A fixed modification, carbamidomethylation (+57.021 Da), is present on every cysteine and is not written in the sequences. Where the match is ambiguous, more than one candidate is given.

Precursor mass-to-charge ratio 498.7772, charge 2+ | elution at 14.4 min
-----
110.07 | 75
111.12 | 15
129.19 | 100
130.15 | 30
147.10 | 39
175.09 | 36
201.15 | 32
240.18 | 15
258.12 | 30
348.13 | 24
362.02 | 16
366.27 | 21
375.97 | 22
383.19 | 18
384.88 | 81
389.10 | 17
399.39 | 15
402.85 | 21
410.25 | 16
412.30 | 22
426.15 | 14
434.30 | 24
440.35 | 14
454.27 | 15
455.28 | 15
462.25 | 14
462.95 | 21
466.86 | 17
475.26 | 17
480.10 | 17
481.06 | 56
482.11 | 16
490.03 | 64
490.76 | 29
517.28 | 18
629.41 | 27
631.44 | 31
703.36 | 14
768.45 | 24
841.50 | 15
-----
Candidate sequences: {"EVHNKLEK": 0.99}
PTMs: none
Formula: C43H73N13O14
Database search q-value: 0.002
Source protein: Max-binding protein MNT (Mnt, O08789)
Residues: 225-232
Organism: Mus musculus
Residues the ladder does not order: L6-E7
Identified fragments: y1-H2O+ at 129.19 | y6++ at 384.88 | Imm-H at 110.07 | precursor-H2O++ at 490.03 | y1+ at 147.10 | a2+ at 201.15 | y5+ at 631.44 | y6+ at 768.45 | y7++ at 434.30 | b3-H2O+ at 348.13 | b3+ at 366.27 | y4+ at 517.28 | b4+ at 480.10 | y3+ at 389.10 | b6-H2O+ at 703.36 | b4-H2O+ at 462.25

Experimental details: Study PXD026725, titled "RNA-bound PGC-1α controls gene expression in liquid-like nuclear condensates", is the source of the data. Sample: Mus musculus. The proteins had been digested by trypsin. Low-resolution MS/MS; allow 0.5 m/z on fragment masses.